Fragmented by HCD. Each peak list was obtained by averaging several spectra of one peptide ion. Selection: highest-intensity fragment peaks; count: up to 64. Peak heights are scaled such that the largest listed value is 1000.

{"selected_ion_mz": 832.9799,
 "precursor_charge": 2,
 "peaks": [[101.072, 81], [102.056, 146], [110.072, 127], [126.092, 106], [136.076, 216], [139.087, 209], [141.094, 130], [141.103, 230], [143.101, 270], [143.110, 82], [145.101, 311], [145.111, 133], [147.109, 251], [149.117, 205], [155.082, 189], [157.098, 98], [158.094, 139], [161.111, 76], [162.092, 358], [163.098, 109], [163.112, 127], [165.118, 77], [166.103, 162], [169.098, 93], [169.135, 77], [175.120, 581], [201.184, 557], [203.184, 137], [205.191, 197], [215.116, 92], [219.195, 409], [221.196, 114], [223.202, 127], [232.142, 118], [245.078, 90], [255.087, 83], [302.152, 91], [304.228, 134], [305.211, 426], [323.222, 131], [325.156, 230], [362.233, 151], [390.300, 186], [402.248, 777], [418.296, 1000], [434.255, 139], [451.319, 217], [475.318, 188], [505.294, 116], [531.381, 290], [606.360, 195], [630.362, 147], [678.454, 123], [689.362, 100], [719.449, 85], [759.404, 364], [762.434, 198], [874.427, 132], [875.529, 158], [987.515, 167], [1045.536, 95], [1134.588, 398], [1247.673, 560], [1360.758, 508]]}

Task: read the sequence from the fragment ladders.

The precursor has m/z 832.9799 and charge 2+, which gives a neutral mass of 1663.945 Da.

y ladder as read from the C-terminus, with water plus a proton (19.018) as the base:
y1 175.120: +156.102 = R
y2 232.142: +57.022 = G
y4 402.248: +170.106 = a gap that may be A + V, or G + L/I (this step gives no order)
y6 630.362: +228.114 = a gap that may be D + L/I, or E + V (this step gives no order)
y7 759.404: +129.042 = E
y8 874.427: +115.023 = D
y9 987.515: +113.088 = L/I
y10 1134.588: +147.073 = F
y11 1247.673: +113.085 = L/I
From the end of the y ladder to the whole peptide (MH+): 417.28 = L/I with the terminal +304.21

b ladder (N-terminus first), start = proton (1.007):
b1 418.296: +417.289 = L/I with the terminal +304.21
b2 531.381: +113.085 = L/I
b3 678.454: +147.073 = F

Putting the steps together: (+304.21)-LLFLDE(228.114 Da)(170.106 Da)GR. This is not a full sequence. Each L may be isoleucine.

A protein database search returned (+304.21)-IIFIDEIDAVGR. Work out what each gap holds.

ID accounts for the 228.114 gap (calc. 228.111).
AV accounts for the 170.106 gap (calc. 170.106).
Peptide mass: 1663.945 Da (calculated).

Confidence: near certain, 99%
Fragment assignments: 102.056 [Imm-E], 158.094 [y1-NH3], 175.120 [y1], 215.116 [y2-NH3], 232.142 [y2], 305.211 [tag ion], 390.300 [a1], 402.248 [y4], 418.296 [b1], 531.381 [b2], 630.362 [y6], 678.454 [b3], 759.404 [y7], 874.427 [y8], 987.515 [y9], 1134.588 [y10], 1247.673 [y11]